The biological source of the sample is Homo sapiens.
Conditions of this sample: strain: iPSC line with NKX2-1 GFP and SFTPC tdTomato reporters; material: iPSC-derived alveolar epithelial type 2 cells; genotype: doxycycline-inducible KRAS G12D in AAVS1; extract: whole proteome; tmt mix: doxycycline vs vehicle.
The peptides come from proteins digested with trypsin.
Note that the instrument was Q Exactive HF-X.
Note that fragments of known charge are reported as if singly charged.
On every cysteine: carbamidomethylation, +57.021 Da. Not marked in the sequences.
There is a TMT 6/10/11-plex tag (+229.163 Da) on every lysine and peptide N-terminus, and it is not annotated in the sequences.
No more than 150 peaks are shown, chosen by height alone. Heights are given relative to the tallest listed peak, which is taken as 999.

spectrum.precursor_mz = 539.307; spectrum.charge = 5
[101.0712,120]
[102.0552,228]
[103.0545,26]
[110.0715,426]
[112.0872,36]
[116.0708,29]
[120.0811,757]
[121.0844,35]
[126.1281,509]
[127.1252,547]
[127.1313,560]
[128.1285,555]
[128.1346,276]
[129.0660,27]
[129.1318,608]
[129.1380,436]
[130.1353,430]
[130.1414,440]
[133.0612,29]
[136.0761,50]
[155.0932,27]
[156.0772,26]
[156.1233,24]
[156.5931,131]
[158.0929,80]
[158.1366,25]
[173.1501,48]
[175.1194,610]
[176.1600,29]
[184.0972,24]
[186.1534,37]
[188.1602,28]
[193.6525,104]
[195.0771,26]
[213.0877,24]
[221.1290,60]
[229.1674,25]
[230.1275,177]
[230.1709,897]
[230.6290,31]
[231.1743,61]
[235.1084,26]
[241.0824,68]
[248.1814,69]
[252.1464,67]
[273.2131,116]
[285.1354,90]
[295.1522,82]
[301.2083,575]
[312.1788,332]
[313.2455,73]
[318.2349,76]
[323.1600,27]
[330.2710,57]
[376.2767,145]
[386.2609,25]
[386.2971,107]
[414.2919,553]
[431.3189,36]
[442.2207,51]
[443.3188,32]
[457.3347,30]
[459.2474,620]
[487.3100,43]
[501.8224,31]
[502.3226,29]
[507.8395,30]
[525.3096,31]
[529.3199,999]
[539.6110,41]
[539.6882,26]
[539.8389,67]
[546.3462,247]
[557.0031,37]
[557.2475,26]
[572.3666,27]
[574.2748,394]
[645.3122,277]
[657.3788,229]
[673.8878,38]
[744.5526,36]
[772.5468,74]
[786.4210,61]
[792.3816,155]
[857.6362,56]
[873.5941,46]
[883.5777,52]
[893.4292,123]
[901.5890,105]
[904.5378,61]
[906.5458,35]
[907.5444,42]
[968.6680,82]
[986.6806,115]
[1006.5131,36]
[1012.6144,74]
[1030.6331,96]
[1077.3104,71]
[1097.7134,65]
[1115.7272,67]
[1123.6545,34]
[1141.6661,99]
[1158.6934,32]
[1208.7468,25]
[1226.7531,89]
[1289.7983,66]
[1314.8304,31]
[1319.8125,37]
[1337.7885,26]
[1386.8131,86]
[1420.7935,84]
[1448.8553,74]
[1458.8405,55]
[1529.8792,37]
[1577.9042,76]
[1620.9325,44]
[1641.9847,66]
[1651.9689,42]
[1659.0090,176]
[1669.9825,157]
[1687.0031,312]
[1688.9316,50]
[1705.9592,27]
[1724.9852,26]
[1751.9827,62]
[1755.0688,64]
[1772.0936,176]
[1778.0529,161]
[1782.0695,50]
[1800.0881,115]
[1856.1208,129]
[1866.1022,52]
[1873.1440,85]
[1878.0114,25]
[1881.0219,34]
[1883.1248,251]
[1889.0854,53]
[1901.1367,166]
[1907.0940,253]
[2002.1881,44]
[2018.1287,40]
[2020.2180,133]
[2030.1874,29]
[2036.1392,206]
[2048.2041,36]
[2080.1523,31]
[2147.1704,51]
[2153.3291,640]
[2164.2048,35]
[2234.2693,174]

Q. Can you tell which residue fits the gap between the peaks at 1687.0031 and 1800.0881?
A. A residue mass of 113.0841, that of leucine or isoleucine (L/I), matches the observed gap of 113.0850.

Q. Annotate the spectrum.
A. 175.1194 y_1 +R, 312.1788 y_2 +H, 156.5931 y_2^2, 459.2474 y_3 +F, 230.1275 y_3^2, 574.2748 y_4 +D, 645.3122 y_5 +A, 323.1600 y_5^2, 792.3816 y_6 +F, 893.4292 y_7 +T, 1006.5131 y_8 +I, 1420.7935 y_10 +GK, 1778.0529 y_11 +K, 1907.0940 y_12 +E, 2036.1392 y_13 +E, 2164.2048 y_14 +Q, 301.2083 b_1 +A, 414.2919 b_2 +I, 529.3199 b_3 +D, 657.3788 b_4 +Q, 786.4210 b_5 +E, 1687.0031 b_9, 1800.0881 b_10 +I, 1901.1367 b_11 +T, 2048.2041 b_12 +F, 2234.2693 b_14 +AD, 158.0929 y_1-NH3, 295.1522 y_2-NH3, 442.2207 y_3-NH3, 557.2475 y_4-NH3, 1889.0854 y_12-H2O, 2018.1287 y_13-H2O, 2147.1704 y_14-NH3, 1669.9825 b_9-NH3, 1782.0695 b_10-H2O, 1883.1248 b_11-H2O, 2030.1874 b_12-H2O, 273.2131 a_1, 386.2971 a_2, 1659.0090 a_9, 1772.0936 a_10, 1873.1440 a_11, 2020.2180 a_12, 673.8878 precursor^4, 285.1354 int FH, 487.3100 int EK, 772.5468 int KGK, 901.5890 int EKGK, 101.0712 Q immonium, 102.0552 E immonium, 110.0715 H immonium, 112.0872 R-NH3 immonium, 120.0811 F immonium, 230.1709 whole tag, 126.1281 tag reporter, 127.1252 tag reporter, 127.1313 tag reporter, 128.1285 tag reporter, 128.1346 tag reporter, 129.1318 tag reporter, 129.1380 tag reporter, 130.1353 tag reporter, 130.1414 tag reporter, 121.0844 F immonium M+1, 230.6290 y_3^2 M+1, 231.1743 whole tag M+1

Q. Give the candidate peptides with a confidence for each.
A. AIDQEEKGKITFADFHR - firm

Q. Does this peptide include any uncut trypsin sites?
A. Yes, 2: after K7 and K9.